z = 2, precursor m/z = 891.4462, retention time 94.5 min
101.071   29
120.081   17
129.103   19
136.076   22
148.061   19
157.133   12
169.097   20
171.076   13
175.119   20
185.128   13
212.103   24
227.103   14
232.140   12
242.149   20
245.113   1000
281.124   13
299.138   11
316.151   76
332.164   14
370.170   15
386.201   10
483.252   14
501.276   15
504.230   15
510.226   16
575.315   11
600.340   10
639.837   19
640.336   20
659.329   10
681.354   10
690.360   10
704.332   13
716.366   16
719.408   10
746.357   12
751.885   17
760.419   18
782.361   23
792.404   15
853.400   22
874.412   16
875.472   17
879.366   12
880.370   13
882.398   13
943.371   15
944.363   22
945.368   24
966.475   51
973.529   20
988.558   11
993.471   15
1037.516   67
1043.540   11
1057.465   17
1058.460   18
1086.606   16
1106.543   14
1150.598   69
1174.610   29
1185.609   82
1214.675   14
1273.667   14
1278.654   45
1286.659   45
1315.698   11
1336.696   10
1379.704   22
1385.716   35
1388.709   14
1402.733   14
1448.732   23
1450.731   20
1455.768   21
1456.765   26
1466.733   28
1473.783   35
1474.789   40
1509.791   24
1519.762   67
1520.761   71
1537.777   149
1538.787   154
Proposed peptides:
  GNM(ox)GGVLHALALQTSAPE, probability 0.99
Calculated monoisotopic mass: 1780.8778 Da | Bond coverage: 10 of 17 | Neutral mass: 1780.878 Da | Order taken from the database: G1-H8
Assignments: immonium Q at 101.071, y1 at 148.061, int(AL-CO) at 157.133, int(AP) at 169.097, int(AL) at 185.128, y2-H2O at 227.103, int(LQ) at 242.149, y2 at 245.113, y3 at 316.151, y5 at 504.230, b13++ at 639.837, b13++ 13C at 640.336, b14-H2O++ at 681.354, b14++ at 690.360, b8 at 782.361, b9 at 853.400, b10 at 966.475, b11 at 1037.516, b12-CH4SO at 1086.606, b12 at 1150.598, b13 at 1278.654, b14 at 1379.704, b15-CH4SO at 1402.733, b15-H2O at 1448.732, b15 at 1466.733, b16-CH4SO at 1473.783, b16-CH4SO 13C at 1474.789, a16 at 1509.791, b16-H2O at 1519.762, b16-NH3 at 1520.761, b16 at 1537.777, b16 13C at 1538.787

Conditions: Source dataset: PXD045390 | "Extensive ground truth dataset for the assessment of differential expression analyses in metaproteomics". Enzymatic digestion was performed using trypsin. Spectra were acquired by HCD fragmentation; the instrument was Orbitrap Exploris 480.